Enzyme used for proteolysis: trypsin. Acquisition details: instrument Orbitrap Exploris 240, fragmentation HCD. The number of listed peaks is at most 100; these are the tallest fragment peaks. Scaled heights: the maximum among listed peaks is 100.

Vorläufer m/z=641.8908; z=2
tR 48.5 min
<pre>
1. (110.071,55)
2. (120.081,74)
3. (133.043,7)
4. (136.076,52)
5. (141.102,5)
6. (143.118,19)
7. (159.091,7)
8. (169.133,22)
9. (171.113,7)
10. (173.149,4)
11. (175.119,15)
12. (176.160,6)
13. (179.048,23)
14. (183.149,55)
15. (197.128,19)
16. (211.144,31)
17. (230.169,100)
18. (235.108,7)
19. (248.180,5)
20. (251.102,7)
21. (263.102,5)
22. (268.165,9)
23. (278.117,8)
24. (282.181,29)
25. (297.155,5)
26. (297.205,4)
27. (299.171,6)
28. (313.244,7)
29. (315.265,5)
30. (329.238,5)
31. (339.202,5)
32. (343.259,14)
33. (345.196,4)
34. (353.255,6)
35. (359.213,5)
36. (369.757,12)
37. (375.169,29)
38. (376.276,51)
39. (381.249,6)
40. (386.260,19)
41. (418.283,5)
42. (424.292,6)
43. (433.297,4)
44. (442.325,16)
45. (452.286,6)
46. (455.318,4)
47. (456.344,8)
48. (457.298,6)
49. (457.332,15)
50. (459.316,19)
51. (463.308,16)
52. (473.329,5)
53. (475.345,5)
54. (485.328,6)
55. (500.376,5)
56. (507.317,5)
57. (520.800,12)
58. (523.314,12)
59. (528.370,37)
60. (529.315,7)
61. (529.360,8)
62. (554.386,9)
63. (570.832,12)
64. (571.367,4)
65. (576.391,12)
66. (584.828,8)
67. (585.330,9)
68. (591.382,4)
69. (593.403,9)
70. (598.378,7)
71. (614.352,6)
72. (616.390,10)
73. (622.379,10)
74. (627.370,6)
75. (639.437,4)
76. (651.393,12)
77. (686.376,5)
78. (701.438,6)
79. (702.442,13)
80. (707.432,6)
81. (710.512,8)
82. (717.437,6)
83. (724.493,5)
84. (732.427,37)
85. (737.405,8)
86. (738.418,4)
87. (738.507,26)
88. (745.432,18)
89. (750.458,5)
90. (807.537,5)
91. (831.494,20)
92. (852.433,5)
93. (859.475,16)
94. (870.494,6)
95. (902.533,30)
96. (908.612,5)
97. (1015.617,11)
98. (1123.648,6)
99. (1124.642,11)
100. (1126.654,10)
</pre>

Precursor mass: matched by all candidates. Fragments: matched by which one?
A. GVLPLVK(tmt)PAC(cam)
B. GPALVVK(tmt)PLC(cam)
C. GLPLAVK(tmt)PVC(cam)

Option C. Matched fragment ions of the b and y series: 1 for A, 2 for B and 12 for C.

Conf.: 0.99
Assignments:
ion	m/z
y1	179.048
y2	278.117
y3	375.169
y4	732.427
y5	831.494
y6	902.533
y7	1015.617
b2	171.113
b3	268.165
b4	381.249
b5	452.286
b7	908.612
a2	143.118
a4	353.255
a5	424.292
imm(C(cam))	133.043
whole tag	230.169